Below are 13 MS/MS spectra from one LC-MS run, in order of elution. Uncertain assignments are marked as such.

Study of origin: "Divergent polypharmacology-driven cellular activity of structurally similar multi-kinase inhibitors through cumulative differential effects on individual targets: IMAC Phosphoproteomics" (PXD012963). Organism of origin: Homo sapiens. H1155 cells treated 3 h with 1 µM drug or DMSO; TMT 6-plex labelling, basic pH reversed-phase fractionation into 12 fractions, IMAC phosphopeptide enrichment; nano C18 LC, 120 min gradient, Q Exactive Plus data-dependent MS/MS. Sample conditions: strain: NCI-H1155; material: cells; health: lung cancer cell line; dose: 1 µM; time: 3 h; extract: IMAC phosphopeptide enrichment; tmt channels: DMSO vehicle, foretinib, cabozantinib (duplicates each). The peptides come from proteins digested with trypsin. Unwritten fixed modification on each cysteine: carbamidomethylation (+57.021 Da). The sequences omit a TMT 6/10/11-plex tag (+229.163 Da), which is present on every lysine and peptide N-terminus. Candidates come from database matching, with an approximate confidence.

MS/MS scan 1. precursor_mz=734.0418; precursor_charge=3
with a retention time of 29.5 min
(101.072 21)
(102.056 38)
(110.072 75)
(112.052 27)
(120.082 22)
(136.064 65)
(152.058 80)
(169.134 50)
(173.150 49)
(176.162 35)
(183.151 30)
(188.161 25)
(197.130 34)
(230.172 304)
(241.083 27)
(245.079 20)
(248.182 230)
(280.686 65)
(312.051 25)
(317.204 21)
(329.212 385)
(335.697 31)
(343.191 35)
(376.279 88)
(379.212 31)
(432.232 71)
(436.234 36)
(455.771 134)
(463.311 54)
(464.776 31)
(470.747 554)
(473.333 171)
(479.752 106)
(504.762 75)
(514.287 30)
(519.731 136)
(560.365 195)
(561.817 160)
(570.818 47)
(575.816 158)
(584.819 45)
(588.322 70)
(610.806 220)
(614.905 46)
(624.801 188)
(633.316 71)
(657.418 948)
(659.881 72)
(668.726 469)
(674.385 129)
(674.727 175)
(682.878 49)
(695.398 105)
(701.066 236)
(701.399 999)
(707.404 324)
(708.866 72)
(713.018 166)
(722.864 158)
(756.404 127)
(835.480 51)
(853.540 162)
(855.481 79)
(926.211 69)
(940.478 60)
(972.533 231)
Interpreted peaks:
y1 376.28
y2 463.31
y3 560.37
y3²⁺ 280.69
y4 657.42
y4²⁺ 329.21
y6 853.54
b1 317.20
b3-H3PO4 514.29
b4-H3PO4²⁺ 335.70
b5-H3PO4²⁺ 379.21
b6-H3PO4²⁺ 436.23
b7-H3PO4²⁺ 519.73
b9-H3PO4²⁺ 624.80
b11-H3PO4²⁺ 722.86
imm(Q) 101.07
tag ion 230.17
Assignment: SQS(+79.97)RSNS(+79.97)PLPVPPSK isolated at M+1
Chance of being right: 0.75
Close rivals: S(+79.97)QSRSNS(+79.97)PLPVPPSK isolated at M+1 (confidence 0.10); SQSRS(+79.97)NS(+79.97)PLPVPPSK isolated at M+1 (confidence 0.10)
Source protein: Serine/arginine-rich splicing factor 6 (SRSF6, Q13247)
Protein positions: 297-311
Organism: Homo sapiens

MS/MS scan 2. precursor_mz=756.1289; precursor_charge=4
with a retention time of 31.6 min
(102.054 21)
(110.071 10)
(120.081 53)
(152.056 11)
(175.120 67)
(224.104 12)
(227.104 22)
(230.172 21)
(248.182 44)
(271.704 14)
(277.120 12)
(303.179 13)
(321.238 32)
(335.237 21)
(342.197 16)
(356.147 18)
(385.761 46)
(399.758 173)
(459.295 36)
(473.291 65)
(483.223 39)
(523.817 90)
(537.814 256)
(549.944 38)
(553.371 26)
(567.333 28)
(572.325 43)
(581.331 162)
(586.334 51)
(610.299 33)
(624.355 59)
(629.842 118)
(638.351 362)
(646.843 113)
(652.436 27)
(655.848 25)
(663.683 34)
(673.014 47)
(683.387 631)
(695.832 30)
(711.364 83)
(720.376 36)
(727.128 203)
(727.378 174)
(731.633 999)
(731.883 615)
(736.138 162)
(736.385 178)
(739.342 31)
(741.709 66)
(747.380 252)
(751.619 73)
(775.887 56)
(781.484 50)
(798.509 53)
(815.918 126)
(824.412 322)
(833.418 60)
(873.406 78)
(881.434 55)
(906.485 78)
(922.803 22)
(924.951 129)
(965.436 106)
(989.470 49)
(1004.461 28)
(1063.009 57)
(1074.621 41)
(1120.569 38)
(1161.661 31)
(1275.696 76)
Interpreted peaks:
y1 175.12
y2 303.18
y5 586.33
y6 683.39
y6²⁺ 342.20
y9 1004.46
y12²⁺ 695.83
y15²⁺ 873.41
b4²⁺ 335.24
b5 798.51
b5²⁺ 399.76
b6²⁺ 473.29
b7 1074.62
b7²⁺ 537.81
b8 1161.66
b8²⁺ 581.33
b9 1275.70
b9²⁺ 638.35
b12²⁺ 815.92
b15³⁺ 673.01
y9-H3PO4 906.49
y12-H3PO4²⁺ 646.84
y13-H3PO4²⁺ 711.36
y14-H3PO4²⁺ 775.89
y15-H3PO4²⁺ 824.41
y16-H3PO4²⁺ 881.43
y17-H3PO4²⁺ 924.95
y18-H3PO4²⁺ 989.47
y19-H3PO4²⁺ 1063.01
b3-NH3 553.37
b4-NH3 652.44
b5-NH3 781.48
b8-H2O²⁺ 572.33
b9-NH3²⁺ 629.84
b18-H3PO4²⁺ 1120.57
p-NH3⁴⁺ 751.62
internal PE 227.10
internal EF 277.12
internal PEE 356.15
imm(E) 102.05
imm(F) 120.08
tag ion 230.17
Assignment: RALVEFESNPEETREPGS(+79.97)PPSVQR isolated at M+1
Chance of being right: 0.99
Close rivals: none
Modified residues: phosphorylation on S18
Matched intensity: 52%
Backbone bonds with an ion: 12 of 23
Source protein: Coiled-coil domain-containing protein 86 (CCDC86, Q9H6F5)
Protein positions: 30-53
Organism: Homo sapiens

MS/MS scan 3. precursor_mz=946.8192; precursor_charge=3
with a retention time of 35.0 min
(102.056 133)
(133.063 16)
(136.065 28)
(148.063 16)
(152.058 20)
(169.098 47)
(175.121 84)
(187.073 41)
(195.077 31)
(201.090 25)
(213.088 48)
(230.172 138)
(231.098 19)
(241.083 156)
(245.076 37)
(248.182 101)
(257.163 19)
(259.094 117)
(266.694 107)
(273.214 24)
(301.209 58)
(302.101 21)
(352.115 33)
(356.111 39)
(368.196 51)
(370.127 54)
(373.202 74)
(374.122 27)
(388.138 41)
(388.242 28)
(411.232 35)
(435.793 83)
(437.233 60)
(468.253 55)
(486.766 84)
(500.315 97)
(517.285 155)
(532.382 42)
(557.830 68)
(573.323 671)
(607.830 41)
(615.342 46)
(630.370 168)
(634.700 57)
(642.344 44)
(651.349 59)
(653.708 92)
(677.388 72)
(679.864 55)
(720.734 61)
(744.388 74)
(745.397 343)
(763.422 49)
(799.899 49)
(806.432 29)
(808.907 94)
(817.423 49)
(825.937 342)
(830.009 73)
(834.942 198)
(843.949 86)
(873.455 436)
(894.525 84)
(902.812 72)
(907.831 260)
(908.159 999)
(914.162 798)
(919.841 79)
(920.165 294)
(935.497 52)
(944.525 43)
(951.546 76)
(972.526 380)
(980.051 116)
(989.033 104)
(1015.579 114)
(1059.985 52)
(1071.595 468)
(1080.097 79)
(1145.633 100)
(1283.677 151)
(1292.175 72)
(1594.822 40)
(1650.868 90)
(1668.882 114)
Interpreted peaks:
y1 175.12
y2 532.38
y2²⁺ 266.69
y4²⁺ 411.23
y5 935.50
y5²⁺ 468.25
y7 1145.63
y7²⁺ 573.32
b1 301.21
b2 388.24
b3 517.29
b4 630.37
b5 745.40
b6 873.46
b7 972.53
b8 1071.60
y8-H3PO4²⁺ 607.83
y9-H3PO4²⁺ 651.35
y13-H3PO4 1668.88
y13-H3PO4²⁺ 834.94
a1 273.21
a7 944.53
internal PAAQ 368.20
imm(E) 102.06
tag ion 230.17
Assignment: ASEIDQVVPAAQSS(+79.97)PINCEKR isolated at M+1
Chance of being right: 0.95
Close rivals: none
Modified residues: phosphorylation on S14
Matched intensity: 39%
Backbone bonds with an ion: 13 of 20
Source protein: Ubiquitin carboxyl-terminal hydrolase 1 (USP1, O94782)
Protein positions: 54-74
Organism: Homo sapiens

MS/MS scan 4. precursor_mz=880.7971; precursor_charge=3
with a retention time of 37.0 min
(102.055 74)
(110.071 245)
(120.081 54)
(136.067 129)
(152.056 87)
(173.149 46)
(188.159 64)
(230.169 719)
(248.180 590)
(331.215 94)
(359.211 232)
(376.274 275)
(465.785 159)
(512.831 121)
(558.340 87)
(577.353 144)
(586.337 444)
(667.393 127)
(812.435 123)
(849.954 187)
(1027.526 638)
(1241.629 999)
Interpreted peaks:
y1 376.27
y3 667.39
y4²⁺ 512.83
y5²⁺ 577.35
y10²⁺ 849.95
y13²⁺ 1027.53
b1 359.21
b3 586.34
b5 812.44
a1 331.22
a3 558.34
imm(E) 102.06
tag ion 230.17
Assignment: ELNPEEGEMVEEKYQK isolated at M+1
Chance of being right: 0.99
Close rivals: none
Modified residues: only the fixed ones
Matched intensity: 58%
Backbone bonds with an ion: 8 of 15
Source protein: Microtubule-actin cross-linking factor 1, isoforms 6/7 (MACF1, O94854)
Protein positions: 1976-1991
Organism: Homo sapiens

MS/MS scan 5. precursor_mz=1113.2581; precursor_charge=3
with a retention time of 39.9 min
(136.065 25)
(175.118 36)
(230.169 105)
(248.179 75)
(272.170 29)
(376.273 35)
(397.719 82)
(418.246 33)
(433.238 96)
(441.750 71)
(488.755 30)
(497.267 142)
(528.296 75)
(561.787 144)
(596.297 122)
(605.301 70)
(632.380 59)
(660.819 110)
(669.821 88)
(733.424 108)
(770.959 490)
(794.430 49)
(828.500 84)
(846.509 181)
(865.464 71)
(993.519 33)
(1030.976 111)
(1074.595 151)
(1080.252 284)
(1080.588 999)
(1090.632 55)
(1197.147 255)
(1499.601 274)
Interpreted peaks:
y1 175.12
y2 272.17
y10²⁺ 770.96
b2 418.25
b4 632.38
b5 733.42
b6 846.51
b8 1090.63
y19-H3PO4²⁺ 1197.15
b6-H2O 828.50
p-H3PO4³⁺ 1080.25
tag ion 230.17
p-H3PO4³⁺ 13C 1080.59
Assignment: STLTTLPFPGAEANS(+79.97)PGKAEAEKPR isolated at M+1
Chance of being right: 0.85
Close rivals: none
Modified residues: phosphorylation on S15
Matched intensity: 59%
Backbone bonds with an ion: 8 of 24
Source protein: Macrophage immunometabolism regulator (MACIR, Q96GV9)
Protein positions: 11-35
Organism: Homo sapiens

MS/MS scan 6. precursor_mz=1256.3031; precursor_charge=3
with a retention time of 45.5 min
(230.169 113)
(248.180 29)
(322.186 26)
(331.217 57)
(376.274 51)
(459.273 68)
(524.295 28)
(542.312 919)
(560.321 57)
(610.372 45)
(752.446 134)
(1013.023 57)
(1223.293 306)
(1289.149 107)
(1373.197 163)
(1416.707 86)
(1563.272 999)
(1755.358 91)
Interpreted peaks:
y1 376.27
y3 610.37
y5 752.45
y16²⁺ 1013.02
y21²⁺ 1289.15
y23²⁺ 1373.20
b1 331.22
b2 459.27
b3 560.32
b3-H2O 542.31
tag ion 230.17
Assignment: TQTPPVS(+79.97)PAPQPTEERLPSSPVYEDAASFK isolated at M+2
Chance of being right: 0.65
Close rivals: TQT(+79.97)PPVSPAPQPTEERLPSSPVYEDAASFK isolated at M+2 (confidence 0.25)
Source protein: Src substrate cortactin (CTTN, Q14247)
Protein positions: 399-428
Organism: Homo sapiens

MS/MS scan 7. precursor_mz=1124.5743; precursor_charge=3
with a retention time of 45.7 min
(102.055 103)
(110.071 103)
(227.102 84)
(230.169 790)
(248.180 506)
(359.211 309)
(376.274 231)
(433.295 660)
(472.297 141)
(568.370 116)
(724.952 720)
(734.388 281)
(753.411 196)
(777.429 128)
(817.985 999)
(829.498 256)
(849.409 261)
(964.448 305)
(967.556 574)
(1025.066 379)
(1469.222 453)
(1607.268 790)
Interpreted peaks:
y1 376.27
y2 433.30
y7²⁺ 724.95
y9²⁺ 817.99
y12²⁺ 967.56
y13²⁺ 1025.07
b1 359.21
b2 472.30
b4 734.39
b5 849.41
b6 964.45
b20²⁺ 1469.22
imm(E) 102.06
tag ion 230.17
Assignment: EIFDDDLEDDALDADEKGKDGK isolated at M+2
Chance of being right: 0.99
Close rivals: none
Modified residues: only the fixed ones
Matched intensity: 74%
Backbone bonds with an ion: 11 of 21
Source protein: DNA polymerase alpha catalytic subunit (POLA1, P09884)
Protein positions: 93-114
Organism: Homo sapiens

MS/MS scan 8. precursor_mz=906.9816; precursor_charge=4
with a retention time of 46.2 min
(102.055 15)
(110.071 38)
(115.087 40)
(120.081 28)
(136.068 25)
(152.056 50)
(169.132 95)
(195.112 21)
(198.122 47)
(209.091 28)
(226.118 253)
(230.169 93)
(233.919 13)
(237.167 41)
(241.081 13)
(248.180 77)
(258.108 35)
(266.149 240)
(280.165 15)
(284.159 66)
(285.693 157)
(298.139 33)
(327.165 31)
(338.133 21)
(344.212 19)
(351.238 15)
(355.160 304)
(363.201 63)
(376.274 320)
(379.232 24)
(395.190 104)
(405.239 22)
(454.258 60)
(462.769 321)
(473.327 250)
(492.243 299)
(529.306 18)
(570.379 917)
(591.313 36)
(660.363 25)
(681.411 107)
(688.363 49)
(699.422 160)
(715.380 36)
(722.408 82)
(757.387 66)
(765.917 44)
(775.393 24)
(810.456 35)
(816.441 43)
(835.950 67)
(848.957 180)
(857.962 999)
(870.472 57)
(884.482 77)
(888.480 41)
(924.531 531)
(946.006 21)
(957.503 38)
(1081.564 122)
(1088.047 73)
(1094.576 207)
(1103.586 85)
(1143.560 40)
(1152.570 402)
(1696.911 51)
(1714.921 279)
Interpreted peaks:
y1 376.27
y2 473.33
y2²⁺ 237.17
y3 570.38
y3²⁺ 285.69
y4 699.42
y6 924.53
y6²⁺ 462.77
b1 344.21
b4 715.38
b6 957.50
b8²⁺ 722.41
b9²⁺ 765.92
b10²⁺ 816.44
b15²⁺ 1088.05
b16²⁺ 1152.57
y4-H2O 681.41
y5-H2O²⁺ 405.24
y6-NH3²⁺ 454.26
b5-H2O 810.46
b11-H3PO4 1714.92
b11-H3PO4²⁺ 857.96
b16-H3PO4²⁺ 1103.59
b16-H2O²⁺ 1143.56
internal PP 195.11
internal PQ-CO 198.12
internal PQ 226.12
internal QE 258.11
internal PPA 266.15
internal PVS 284.16
internal PAE 298.14
internal PQE 355.16
internal PPPA 363.20
internal PPAE 395.19
internal PPPAE 492.24
internal PPAEPV 591.31
imm(E) 102.06
tag ion 230.17
Assignment: NLEELEEKSTT(+79.97)PPPAEPVSLPQEPPK isolated at M+1
Chance of being right: 0.90
Close rivals: NLEELEEKST(+79.97)TPPPAEPVSLPQEPPK isolated at M+1 (confidence 0.05)
Modified residues: phosphorylation on T11
Matched intensity: 81%
Backbone bonds with an ion: 13 of 25
Source protein: Ras GTPase-activating protein-binding protein 2 (G3BP2, Q9UN86)
Protein positions: 217-242
Organism: Homo sapiens

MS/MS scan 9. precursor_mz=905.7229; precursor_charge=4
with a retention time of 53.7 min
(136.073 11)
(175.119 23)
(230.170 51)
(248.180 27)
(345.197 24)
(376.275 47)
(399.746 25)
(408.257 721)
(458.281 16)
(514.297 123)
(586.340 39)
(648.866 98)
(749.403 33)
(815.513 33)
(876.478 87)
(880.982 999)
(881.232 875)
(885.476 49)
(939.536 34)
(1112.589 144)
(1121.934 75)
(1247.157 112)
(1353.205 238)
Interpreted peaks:
y1 175.12
y4 815.51
y4²⁺ 408.26
y6²⁺ 514.30
b1 345.20
b2 458.28
b3 586.34
b4 749.40
b12²⁺ 939.54
b16²⁺ 1112.59
y4-NH3²⁺ 399.75
y9-H3PO4²⁺ 648.87
b19-H3PO4²⁺ 1247.16
b21-H3PO4²⁺ 1353.21
imm(Y) 136.07
tag ion 230.17
Assignment: DLQYITVSKEELSSGDSLS(+79.97)PDPWKR isolated at M+2
Chance of being right: 0.75
Close rivals: DLQYITVSKEELSSGDS(+79.97)LSPDPWKR isolated at M+2 (confidence 0.15)
Source protein: Afadin (AFDN, P55196)
Protein positions: 1494-1518
Organism: Homo sapiens

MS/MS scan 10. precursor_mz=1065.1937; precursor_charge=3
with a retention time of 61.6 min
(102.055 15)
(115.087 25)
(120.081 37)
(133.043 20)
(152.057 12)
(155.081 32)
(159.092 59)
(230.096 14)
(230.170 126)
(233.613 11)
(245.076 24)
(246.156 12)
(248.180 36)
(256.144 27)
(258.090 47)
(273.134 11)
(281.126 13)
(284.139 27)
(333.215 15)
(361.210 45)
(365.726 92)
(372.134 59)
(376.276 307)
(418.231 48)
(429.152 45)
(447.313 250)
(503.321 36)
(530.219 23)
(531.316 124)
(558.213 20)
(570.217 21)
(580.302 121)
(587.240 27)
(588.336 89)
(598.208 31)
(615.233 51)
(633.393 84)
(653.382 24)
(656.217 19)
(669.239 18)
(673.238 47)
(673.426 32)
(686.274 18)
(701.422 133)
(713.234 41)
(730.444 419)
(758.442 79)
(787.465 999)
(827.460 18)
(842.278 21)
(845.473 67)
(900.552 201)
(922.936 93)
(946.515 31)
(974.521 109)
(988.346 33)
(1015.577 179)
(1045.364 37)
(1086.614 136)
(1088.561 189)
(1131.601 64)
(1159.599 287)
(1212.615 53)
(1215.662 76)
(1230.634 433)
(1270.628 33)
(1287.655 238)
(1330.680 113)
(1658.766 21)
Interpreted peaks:
y1 376.28
y2 447.31
y3 633.39
y4 730.44
y4²⁺ 365.73
y5 787.47
y6 900.55
y7 1015.58
y8 1086.61
y9 1215.66
y10 1330.68
b1 361.21
b2 418.23
b3 531.32
b4 588.34
b5 701.42
b6 758.44
b7 845.47
b8 974.52
b9 1088.56
b10 1159.60
b11 1230.63
b12 1287.66
b7-H2O 827.46
b11-H2O 1212.62
b12-NH3 1270.63
a1 333.22
a3 503.32
a5 673.43
a10 1131.60
internal GP 155.08
internal PC-CO 230.10
internal DE 245.08
internal PW-CO 256.14
internal PC 258.09
internal PW 284.14
internal PCN 372.13
internal GPCN 429.15
imm(E) 102.06
imm(C(cam)) 133.04
imm(W) 159.09
tag ion 230.17
Assignment: MGIGLGSENAAGPCNW(+15.99)DEADIGPWAK isolated at M+3
Chance of being right: 0.95
Close rivals: MGIGLGSENAAGP(+15.99)CNWDEADIGPWAK isolated at M+3 (confidence 0.05)
Modified residues: oxidation on W16
Matched intensity: 86%
Backbone bonds with an ion: 22 of 25
Source protein: Melanoma-associated antigen D2 (MAGED2, Q9UNF1)
Protein positions: 503-528
Organism: Homo sapiens

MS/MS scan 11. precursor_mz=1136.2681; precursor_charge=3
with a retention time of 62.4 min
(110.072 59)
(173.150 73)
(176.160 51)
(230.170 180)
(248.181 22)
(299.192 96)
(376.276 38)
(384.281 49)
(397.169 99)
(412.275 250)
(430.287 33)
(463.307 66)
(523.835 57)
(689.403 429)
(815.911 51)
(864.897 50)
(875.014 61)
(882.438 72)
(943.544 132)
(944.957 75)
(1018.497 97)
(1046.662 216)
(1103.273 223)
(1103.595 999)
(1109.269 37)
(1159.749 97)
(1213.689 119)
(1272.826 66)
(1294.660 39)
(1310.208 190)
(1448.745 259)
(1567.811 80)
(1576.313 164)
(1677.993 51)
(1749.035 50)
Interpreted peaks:
y1 376.28
y2 463.31
y4 689.40
y5 1046.66
y5²⁺ 523.84
y6 1159.75
y7 1272.83
y10 1677.99
y11 1749.04
y11²⁺ 875.01
y12²⁺ 943.54
y17²⁺ 1213.69
b1 397.17
b2-H3PO4 412.28
b6-H3PO4 882.44
b13-H3PO4²⁺ 815.91
b15-H3PO4²⁺ 944.96
b16-H3PO4²⁺ 1018.50
b19-H3PO4²⁺ 1310.21
p-H3PO4³⁺ 1103.27
imm(H) 110.07
tag ion 230.17
Assignment: S(+79.97)LPEEDVAEIQHAEEFLIKPESK isolated at M+1
Chance of being right: 0.99
Close rivals: none
Modified residues: phosphorylation on S1
Matched intensity: 58%
Backbone bonds with an ion: 11 of 22
Source protein: H/ACA ribonucleoprotein complex subunit DKC1 (DKC1, O60832)
Protein positions: 21-43
Organism: Homo sapiens

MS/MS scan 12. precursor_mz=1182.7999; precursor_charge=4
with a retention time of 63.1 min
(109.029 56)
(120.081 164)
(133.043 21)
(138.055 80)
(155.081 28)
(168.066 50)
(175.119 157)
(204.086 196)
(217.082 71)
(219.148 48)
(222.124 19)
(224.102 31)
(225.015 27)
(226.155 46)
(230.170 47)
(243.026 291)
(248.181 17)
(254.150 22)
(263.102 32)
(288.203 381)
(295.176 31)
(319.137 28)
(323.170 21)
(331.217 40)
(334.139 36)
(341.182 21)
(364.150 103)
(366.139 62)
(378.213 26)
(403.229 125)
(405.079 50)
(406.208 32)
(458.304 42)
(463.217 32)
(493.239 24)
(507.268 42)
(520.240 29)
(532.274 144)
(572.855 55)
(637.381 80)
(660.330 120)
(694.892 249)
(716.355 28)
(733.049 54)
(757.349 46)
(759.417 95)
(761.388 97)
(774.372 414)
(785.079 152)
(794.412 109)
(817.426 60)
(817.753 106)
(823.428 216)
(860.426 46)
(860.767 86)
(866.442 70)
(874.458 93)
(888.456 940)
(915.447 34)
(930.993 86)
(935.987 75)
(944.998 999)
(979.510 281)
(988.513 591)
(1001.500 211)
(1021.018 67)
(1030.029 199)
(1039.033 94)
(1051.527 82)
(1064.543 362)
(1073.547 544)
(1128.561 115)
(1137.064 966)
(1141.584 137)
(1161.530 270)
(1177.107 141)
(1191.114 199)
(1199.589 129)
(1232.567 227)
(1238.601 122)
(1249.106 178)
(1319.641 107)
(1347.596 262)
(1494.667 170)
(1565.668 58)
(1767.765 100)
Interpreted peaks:
y1 175.12
y2 288.20
y3 403.23
y4 532.27
y5 660.33
y6 774.37
y8 1001.50
y9 1161.53
y10 1232.57
y11 1347.60
y12 1494.67
y15 1767.77
b4²⁺ 458.30
b6²⁺ 572.86
b7²⁺ 637.38
b8²⁺ 694.89
b9²⁺ 759.42
b11²⁺ 888.46
b12²⁺ 945.00
b13²⁺ 988.51
b14²⁺ 1039.03
b18²⁺ 1249.11
y6-NH3 757.35
b12-H2O²⁺ 935.99
b13-H2O²⁺ 979.51
b14-H2O²⁺ 1030.03
b15-H3PO4²⁺ 1073.55
internal PG 155.08
internal SE 217.08
internal PGV 254.15
internal FD 263.10
internal DAF 334.14
internal PGVS 341.18
internal SEF 364.15
internal VSEF 463.22
imm(F) 120.08
imm(C(cam)) 133.04
tag ion 230.17
Assignment: SQLKTQEDEEEISTS(+79.97)PGVSEFVSDAFDACNLNQEDLR isolated at M+2
Chance of being right: 0.80
Close rivals: SQLKTQEDEEEIS(+79.97)TSPGVSEFVSDAFDACNLNQEDLR isolated at M+2 (confidence 0.10); SQLKTQEDEEEIST(+79.97)SPGVSEFVSDAFDACNLNQEDLR isolated at M+2 (confidence 0.05)
Source protein: Synapse-associated protein 1 (SYAP1, Q96A49)
Protein positions: 255-291
Organism: Homo sapiens

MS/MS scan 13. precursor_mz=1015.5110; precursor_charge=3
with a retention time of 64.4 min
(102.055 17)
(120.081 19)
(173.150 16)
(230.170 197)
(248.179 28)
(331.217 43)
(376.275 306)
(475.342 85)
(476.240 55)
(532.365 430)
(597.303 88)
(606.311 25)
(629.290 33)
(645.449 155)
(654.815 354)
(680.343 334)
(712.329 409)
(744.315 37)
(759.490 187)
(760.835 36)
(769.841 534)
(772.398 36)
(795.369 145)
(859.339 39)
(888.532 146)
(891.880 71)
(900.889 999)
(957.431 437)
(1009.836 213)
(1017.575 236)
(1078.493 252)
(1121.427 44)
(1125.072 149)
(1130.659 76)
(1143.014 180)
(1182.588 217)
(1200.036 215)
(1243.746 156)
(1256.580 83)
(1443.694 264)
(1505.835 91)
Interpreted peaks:
y1 376.28
y2 475.34
y3 532.37
y4 645.45
y5 759.49
y6 888.53
y7 1017.58
y8 1130.66
y9 1243.75
y11 1505.84
y17²⁺ 1125.07
y18²⁺ 1182.59
b1 331.22
b4 680.34
b5 795.37
b6²⁺ 476.24
b8²⁺ 597.30
b9²⁺ 654.82
b10²⁺ 712.33
b11²⁺ 769.84
b13²⁺ 900.89
b14²⁺ 957.43
b16²⁺ 1078.49
b17²⁺ 1143.01
b18²⁺ 1200.04
b19²⁺ 1256.58
b11-H2O²⁺ 760.84
b13-H2O²⁺ 891.88
imm(E) 102.06
imm(F) 120.08
tag ion 230.17
Assignment: TSFDDRLEDDDFDLIEENLGVK isolated at M+1
Chance of being right: 0.99
Close rivals: none
Modified residues: only the fixed ones
Matched intensity: 90%
Backbone bonds with an ion: 17 of 21
Source protein: Transcription elongation factor SPT6 (SUPT6H, Q7KZ85)
Protein positions: 90-111
Organism: Homo sapiens